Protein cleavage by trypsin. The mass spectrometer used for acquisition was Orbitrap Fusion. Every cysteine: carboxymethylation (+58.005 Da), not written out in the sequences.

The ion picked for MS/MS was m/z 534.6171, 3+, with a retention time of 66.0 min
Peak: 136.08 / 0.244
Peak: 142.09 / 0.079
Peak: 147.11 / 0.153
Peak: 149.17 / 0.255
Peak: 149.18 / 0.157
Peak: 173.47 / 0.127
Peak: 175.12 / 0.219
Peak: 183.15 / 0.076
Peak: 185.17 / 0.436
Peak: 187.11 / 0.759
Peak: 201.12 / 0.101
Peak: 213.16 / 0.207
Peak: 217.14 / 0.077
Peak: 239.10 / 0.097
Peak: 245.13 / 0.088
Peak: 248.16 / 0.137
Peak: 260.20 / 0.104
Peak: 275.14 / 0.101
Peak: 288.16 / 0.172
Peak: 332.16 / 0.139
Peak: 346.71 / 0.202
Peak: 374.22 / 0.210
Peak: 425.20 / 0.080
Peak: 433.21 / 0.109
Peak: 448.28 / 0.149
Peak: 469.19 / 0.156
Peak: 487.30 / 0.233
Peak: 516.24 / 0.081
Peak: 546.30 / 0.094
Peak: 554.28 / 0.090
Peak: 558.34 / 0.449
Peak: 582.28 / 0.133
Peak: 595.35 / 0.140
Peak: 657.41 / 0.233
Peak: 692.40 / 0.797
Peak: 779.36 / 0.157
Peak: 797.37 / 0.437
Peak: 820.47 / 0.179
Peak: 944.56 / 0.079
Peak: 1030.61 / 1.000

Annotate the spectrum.
692.40 y6, 797.37 b7, 346.71 y6^2, 779.36 b7-18, 469.19 b4, 147.11 y1, 448.28 y4, 595.35 y5, 332.16 int(PFS), 248.16 y2, 582.28 b5, 546.30 int(PFSIT), 554.28 a5

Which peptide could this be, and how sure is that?
VCAHITNIPFSITK
Estimated confidence: 99%

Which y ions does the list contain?
y1, y2, y4, y5 and y6.

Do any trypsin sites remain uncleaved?
It has none.

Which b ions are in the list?
b4, b5 and b7.